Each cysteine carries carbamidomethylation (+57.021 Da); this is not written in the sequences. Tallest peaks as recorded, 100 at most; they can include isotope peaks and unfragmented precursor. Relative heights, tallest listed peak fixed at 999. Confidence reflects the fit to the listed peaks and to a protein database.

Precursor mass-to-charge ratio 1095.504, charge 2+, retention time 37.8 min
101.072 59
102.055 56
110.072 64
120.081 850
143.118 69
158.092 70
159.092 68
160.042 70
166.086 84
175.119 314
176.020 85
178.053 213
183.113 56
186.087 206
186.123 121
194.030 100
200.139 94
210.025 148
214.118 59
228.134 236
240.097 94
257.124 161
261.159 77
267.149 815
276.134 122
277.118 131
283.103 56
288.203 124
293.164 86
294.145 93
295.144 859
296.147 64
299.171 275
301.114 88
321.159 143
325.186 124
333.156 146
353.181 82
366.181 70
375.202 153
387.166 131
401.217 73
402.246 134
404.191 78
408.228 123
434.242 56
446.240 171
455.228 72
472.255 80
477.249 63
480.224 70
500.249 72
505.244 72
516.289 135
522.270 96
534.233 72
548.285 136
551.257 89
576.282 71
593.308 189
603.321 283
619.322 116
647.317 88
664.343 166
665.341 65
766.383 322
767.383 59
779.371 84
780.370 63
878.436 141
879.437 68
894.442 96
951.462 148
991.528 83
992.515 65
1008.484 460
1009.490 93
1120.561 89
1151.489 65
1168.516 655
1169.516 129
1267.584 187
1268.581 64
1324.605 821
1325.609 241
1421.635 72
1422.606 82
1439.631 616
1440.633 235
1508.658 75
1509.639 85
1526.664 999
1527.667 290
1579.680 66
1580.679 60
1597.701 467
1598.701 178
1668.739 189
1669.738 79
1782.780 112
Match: FFLNAASN[Deamidated]GVCGGQYSNNLR
Probability correct: 0.99
Share of listed intensity explained: 75%
Precursor neutral mass: 2188.993 Da
Peak identities: 101.07 imm Q, 120.08 imm F, 158.09 y1-NH3, 175.12 y1, 186.09 int. NA, 200.14 int. LN-CO, 228.13 int. LN, 257.12 int. NAA, 261.16 int. FL, 267.15 a2, 288.20 y2, 295.14 b2, 296.15 b2 isotope, 299.17 int. LNA, 375.20 int. FLN, 402.25 y3, 408.23 b3, 446.24 int. FLNA, 505.24 b4-NH3, 516.29 y4, 522.27 b4, 576.28 b5-NH3, 593.31 b5, 603.32 y5, 647.32 b6-NH3, 664.34 b6, 665.34 b6 isotope, 766.38 y6, 767.38 y6 isotope, 894.44 y7, 951.46 y8, 1008.48 y9, 1009.49 y9 isotope, 1151.49 y10-NH3, 1168.52 y10, 1169.52 y10 isotope, 1267.58 y11, 1268.58 y11 isotope, 1324.61 y12, 1325.61 y12 isotope, 1422.61 y13-NH3, 1439.63 y13, 1440.63 y13 isotope, 1508.66 y14-H2O, 1509.64 y14-NH3, 1526.66 y14, 1527.67 y14 isotope, 1579.68 y15-H2O, 1580.68 y15-H2O isotope, 1597.70 y15, 1598.70 y15 isotope, 1668.74 y16, 1669.74 y16 isotope, 1782.78 y17

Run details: The sample under study is from Macrostomum lignano. Experimental condition: strain: DV1; material: adhesive footprints. Cleaved with trypsin. The instrument was Q Exactive, and the fragmentation method was HCD.